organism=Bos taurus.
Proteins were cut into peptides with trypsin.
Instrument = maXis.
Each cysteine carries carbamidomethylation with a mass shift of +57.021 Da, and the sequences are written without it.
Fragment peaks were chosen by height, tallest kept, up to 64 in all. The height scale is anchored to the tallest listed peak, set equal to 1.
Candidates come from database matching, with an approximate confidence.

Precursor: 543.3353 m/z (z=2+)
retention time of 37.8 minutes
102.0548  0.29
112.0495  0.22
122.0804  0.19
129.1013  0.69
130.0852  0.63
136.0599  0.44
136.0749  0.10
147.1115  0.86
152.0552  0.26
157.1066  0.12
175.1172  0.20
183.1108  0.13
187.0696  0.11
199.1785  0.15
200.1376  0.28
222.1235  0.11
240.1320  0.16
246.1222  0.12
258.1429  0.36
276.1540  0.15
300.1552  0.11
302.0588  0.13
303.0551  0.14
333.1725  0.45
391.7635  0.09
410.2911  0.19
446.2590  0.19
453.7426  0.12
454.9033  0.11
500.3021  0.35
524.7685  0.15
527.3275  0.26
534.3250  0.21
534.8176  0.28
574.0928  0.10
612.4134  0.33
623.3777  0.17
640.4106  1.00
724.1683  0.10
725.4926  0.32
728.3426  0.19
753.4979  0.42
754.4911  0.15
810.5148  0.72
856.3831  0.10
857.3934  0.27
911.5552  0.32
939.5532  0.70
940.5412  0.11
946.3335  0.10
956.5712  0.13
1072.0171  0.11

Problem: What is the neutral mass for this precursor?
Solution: Multiplying (m/z − 1.00728) by 2 gives a neutral mass of 1084.656 Da.

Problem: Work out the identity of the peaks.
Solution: 147.1115 (y1 +K), 276.1540 (y2 +E), 333.1725 (y3 +G), 446.2590 (y4 +L), 527.3275 (b5), 640.4106 (b6 +L), 753.4979 (b7 +L), 810.5148 (b8 +G), 939.5532 (b9 +E), 129.1013 (y1-H2O), 130.0852 (y1-NH3), 258.1429 (y2-H2O), 911.5552 (y9-H2O), 623.3777 (b6-NH3), 612.4134 (a6), 534.3250 (prec-H2O^2+), 534.8176 (prec-NH3^2+), 187.0696 (internal GE), 300.1552 (internal LGE), 102.0548 (imm. E)

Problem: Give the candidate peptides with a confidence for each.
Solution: RLVSALLGEK, almost certain, 99%

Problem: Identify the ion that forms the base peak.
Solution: mz=640.4106; ion=b6; description=the first 6 residues (RLVSAL), charge 1+

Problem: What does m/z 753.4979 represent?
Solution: The ion observed at m/z 753.4979 is b7. It represents the first 7 residues (RLVSALL), charge 1+.

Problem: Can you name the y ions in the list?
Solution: y1, y2, y3 and y4.

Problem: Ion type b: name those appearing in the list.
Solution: b5, b6, b7, b8 and b9.